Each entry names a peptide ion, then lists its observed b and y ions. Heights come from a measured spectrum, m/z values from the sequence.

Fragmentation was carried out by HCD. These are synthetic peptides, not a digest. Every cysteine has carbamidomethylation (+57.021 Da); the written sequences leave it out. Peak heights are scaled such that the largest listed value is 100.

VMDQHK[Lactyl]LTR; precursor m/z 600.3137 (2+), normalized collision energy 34
mass=175.119, height=18 (y(1)) / mass=231.116, height=19 (b(2)) / mass=276.167, height=20 (y(2)) / mass=346.143, height=9 (b(3)) / mass=363.716, height=24 (y(5)++) /
mass=389.251, height=31 (y(3)) / mass=427.746, height=6 (y(6)++) / mass=474.202, height=3 (b(4)) / mass=485.259, height=35 (y(7)++) / mass=550.779, height=53 (y(8)++) /
mass=589.367, height=53 (y(4)) / mass=611.261, height=6 (b(5)) / mass=726.426, height=62 (y(5)) / mass=811.377, height=7 (b(6)) / mass=854.484, height=33 (y(6)) /
mass=924.461, height=4 (b(7)) / mass=969.511, height=100 (y(7)) / mass=1025.508, height=2 (b(8)) / mass=1100.552, height=20 (y(8))

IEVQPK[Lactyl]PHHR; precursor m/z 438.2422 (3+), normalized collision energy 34
mass=175.119, height=26 (y(1)) / mass=225.122, height=2 (y(3)++) / mass=243.134, height=31 (b(2)) / mass=273.648, height=3 (y(4)++) / mass=312.178, height=14 (y(2)) /
mass=342.202, height=2 (b(3)) / mass=373.706, height=5 (y(5)++) / mass=422.233, height=33 (y(6)++) / mass=449.237, height=5 (y(3)) / mass=486.262, height=2 (y(7)++) /
mass=501.274, height=1 (b(8)++) / mass=546.290, height=86 (y(4)) / mass=746.406, height=10 (y(5)) / mass=843.458, height=100 (y(6)) / mass=971.517, height=4 (y(7))

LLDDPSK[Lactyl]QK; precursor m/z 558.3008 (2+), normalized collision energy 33
mass=147.113, height=11 (y(1)) / mass=227.175, height=25 (b(2)) / mass=275.171, height=7 (y(2)) / mass=330.190, height=6 (y(5)++) / mass=342.202, height=6 (b(3)) /
mass=387.703, height=1 (y(6)++) / mass=457.229, height=3 (b(4)) / mass=475.287, height=13 (y(3)) / mass=562.320, height=8 (y(4)) / mass=659.372, height=100 (y(5)) /
mass=774.399, height=17 (y(6)) / mass=889.426, height=63 (y(7)) / mass=1002.510, height=17 (y(8))

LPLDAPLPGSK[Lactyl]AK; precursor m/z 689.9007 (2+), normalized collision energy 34
mass=147.113, height=11 (y(1)) / mass=211.144, height=37 (b(2)) / mass=218.150, height=4 (y(2)) / mass=324.228, height=5 (b(3)) / mass=418.266, height=6 (y(3)) /
mass=439.255, height=20 (b(4)) / mass=505.298, height=3 (y(4)) / mass=510.292, height=13 (b(5)) / mass=562.320, height=2 (y(5)) / mass=607.345, height=6 (b(6)) /
mass=633.359, height=15 (y(12)++) / mass=659.372, height=100 (y(6)) / mass=720.429, height=4 (b(7)) / mass=772.456, height=12 (y(7)) / mass=869.509, height=84 (y(8)) /
mass=940.546, height=28 (y(9)) / mass=1055.573, height=38 (y(10)) / mass=1168.657, height=18 (y(11)) / mass=1265.710, height=5 (y(12))

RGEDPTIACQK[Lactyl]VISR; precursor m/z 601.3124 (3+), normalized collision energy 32
mass=175.119, height=61 (y(1)) / mass=262.151, height=57 (y(2)) / mass=278.130, height=4 (b(5)++) / mass=328.654, height=4 (b(6)++) / mass=337.713, height=3 (y(5)++) /
mass=375.235, height=68 (y(3)) / mass=401.743, height=2 (y(6)++) / mass=420.714, height=7 (b(8)++) / mass=458.199, height=86 (b(4)) / mass=474.303, height=91 (y(4)) /
mass=481.758, height=1 (y(7)++) / mass=555.252, height=7 (b(5)) / mass=656.300, height=100 (b(6)) / mass=674.420, height=49 (y(5)) / mass=769.384, height=61 (b(7)) /
mass=770.893, height=8 (b(13)++) / mass=802.478, height=54 (y(6)) / mass=840.421, height=43 (b(8))

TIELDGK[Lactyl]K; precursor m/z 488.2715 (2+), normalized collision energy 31
mass=147.113, height=31 (y(1)) / mass=215.139, height=44 (b(2)) / mass=316.684, height=2 (y(5)++) / mass=344.182, height=12 (b(3)) / mass=347.229, height=5 (y(2)) /
mass=404.250, height=22 (y(3)) / mass=437.748, height=1 (y(7)++) / mass=457.266, height=5 (b(4)) / mass=519.277, height=20 (y(4)) / mass=572.293, height=1 (b(5)) /
mass=632.361, height=30 (y(5)) / mass=761.404, height=100 (y(6)) / mass=829.430, height=1 (b(7)) / mass=874.488, height=4 (y(7))

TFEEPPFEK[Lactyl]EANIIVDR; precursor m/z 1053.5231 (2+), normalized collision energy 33
mass=175.119, height=24 (y(1)) / mass=249.123, height=16 (b(2)) / mass=290.146, height=7 (y(2)) / mass=378.166, height=7 (b(3)) / mass=389.214, height=6 (y(3)) /
mass=502.298, height=11 (y(4)) / mass=729.425, height=5 (y(6)) / mass=751.896, height=17 (y(12)++) / mass=800.422, height=100 (y(13)++) / mass=929.505, height=15 (y(8)) /
mass=1129.621, height=25 (y(9)) / mass=1258.664, height=8 (y(10)) / mass=1405.732, height=9 (y(11)) / mass=1502.785, height=22 (y(12)) / mass=1599.838, height=37 (y(13))

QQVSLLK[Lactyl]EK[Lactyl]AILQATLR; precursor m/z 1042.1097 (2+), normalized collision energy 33
mass=175.119, height=32 (y(1)) / mass=257.124, height=32 (b(2)) / mass=288.203, height=10 (y(2)) / mass=356.193, height=16 (b(3)) / mass=389.251, height=11 (y(3)) /
mass=443.225, height=3 (b(4)) / mass=460.288, height=17 (y(4)) / mass=556.309, height=4 (b(5)) / mass=588.346, height=25 (y(5)) / mass=669.393, height=3 (b(6)) /
mass=701.430, height=38 (y(6)) / mass=814.515, height=25 (y(7)) / mass=869.509, height=2 (b(7)) / mass=885.552, height=49 (y(8)) / mass=998.552, height=3 (b(8)) /
mass=1085.668, height=59 (y(9)) / mass=1214.710, height=93 (y(10)) / mass=1414.826, height=100 (y(11)) / mass=1527.911, height=61 (y(12)) / mass=1640.995, height=21 (y(13)) /
mass=1728.027, height=44 (y(14)) / mass=1827.095, height=20 (y(15))